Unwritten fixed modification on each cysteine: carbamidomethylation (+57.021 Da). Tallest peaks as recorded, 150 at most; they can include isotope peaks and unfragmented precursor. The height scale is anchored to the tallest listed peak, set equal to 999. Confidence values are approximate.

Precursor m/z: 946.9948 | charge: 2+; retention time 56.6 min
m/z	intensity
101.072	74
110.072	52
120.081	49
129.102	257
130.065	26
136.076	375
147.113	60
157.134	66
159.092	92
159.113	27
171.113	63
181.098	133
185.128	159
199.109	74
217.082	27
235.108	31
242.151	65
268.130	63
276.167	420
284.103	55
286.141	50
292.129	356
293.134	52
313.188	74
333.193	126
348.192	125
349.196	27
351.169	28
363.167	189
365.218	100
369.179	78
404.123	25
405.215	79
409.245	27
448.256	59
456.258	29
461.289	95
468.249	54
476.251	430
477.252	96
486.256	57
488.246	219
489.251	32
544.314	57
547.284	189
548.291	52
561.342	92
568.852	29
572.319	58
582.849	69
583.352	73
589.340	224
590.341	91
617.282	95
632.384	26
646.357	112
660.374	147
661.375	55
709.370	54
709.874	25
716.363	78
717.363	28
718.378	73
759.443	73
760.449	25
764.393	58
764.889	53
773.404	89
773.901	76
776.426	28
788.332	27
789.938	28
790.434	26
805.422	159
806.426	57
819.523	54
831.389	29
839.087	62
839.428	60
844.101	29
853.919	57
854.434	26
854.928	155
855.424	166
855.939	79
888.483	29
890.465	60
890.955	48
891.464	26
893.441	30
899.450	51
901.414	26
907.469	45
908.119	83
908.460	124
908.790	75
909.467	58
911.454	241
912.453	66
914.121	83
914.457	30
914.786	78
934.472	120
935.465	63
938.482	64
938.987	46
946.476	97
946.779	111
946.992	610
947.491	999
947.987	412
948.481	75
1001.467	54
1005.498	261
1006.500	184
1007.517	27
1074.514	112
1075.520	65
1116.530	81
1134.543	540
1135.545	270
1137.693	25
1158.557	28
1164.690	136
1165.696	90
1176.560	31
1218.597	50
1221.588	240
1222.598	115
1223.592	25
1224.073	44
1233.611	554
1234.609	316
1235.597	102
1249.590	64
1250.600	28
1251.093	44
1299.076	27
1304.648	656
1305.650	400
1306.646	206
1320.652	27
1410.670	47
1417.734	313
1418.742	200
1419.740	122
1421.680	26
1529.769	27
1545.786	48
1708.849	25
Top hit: IAYQLAVEAESEQKWK
Estimated confidence: near certain, 99%
Chemical formula: C86H133N21O27 | Calculated mass: 1891.9680 Da | Precursor error: +3.7 ppm | Explained intensity: 66% | Backbone bonds with an ion: 13 of 15 | Protein match: Coatomer subunit beta' (COPB2, P35606) | Position in protein: 656-671 | Precursor neutral mass: 1891.975 Da
Peak annotations:
* 147.113 = y_1
* 333.193 = y_2
* 461.289 = y_3
* 805.422 = y_6
* 934.472 = y_7
* 1005.498 = y_8
* 1134.543 = y_9
* 1233.611 = y_10
* 1417.734 = y_12
* 709.370 = y_12++
* 1545.786 = y_13
* 773.404 = y_13++
* 1708.849 = y_14
* 854.928 = y_14++
* 185.128 = b_2
* 348.192 = b_3
* 476.251 = b_4
* 589.340 = b_5
* 660.374 = b_6
* 759.443 = b_7
* 888.483 = b_8
* 1304.648 = b_12
* 129.102 = y_1-H2O
* 1116.530 = y_9-H2O
* 764.393 = y_13-H2O++
* 1158.557 = b_11-NH3
* 157.134 = a_2
* 448.256 = a_4
* 561.342 = a_5
* 938.482 = precursor-NH3++
* 946.992 = precursor++
* 171.113 = AV internal
* 217.082 = ES internal
* 235.108 = AY internal
* 242.151 = QL internal
* 292.129 = YQ internal
* 313.188 = QLA internal
* 363.167 = AYQ internal
* 405.215 = YQL internal
* 101.072 = imm. Q
* 136.076 = imm. Y
* 159.092 = imm. W
* 293.134 = YQ internal isotope
* 349.196 = b_3 isotope
* 477.252 = b_4 isotope
* 590.341 = b_5 isotope
* 661.375 = b_6 isotope
* 709.874 = y_12++ isotope
* 760.449 = b_7 isotope
* 764.889 = y_13-H2O++ isotope
* 773.901 = y_13++ isotope
* 806.426 = y_6 isotope
* 855.424 = y_14++ isotope
* 938.987 = precursor-NH3++ isotope
* 947.491 = precursor++ isotope
* 947.987 = precursor++ 2nd isotope
* 948.481 = precursor++ 3rd isotope
* 1006.500 = y_8 isotope
* 1135.545 = y_9 isotope
* 1234.609 = y_10 isotope
* 1305.650 = b_12 isotope
* 1306.646 = b_12 2nd isotope
* 1418.742 = y_12 isotope
* 1419.740 = y_12 2nd isotope

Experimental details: Source species: Homo sapiens. Conditions of this sample: extract: whole proteome; method: triplex SILAC (light/medium/heavy), basic reversed-phase fractionation, Q Exactive; silac mix: light DMSO, medium lenalidomide 1 uM, heavy lenalidomide 10 uM; fraction: 04. The peptides come from proteins digested with trypsin. Fragmentation: HCD.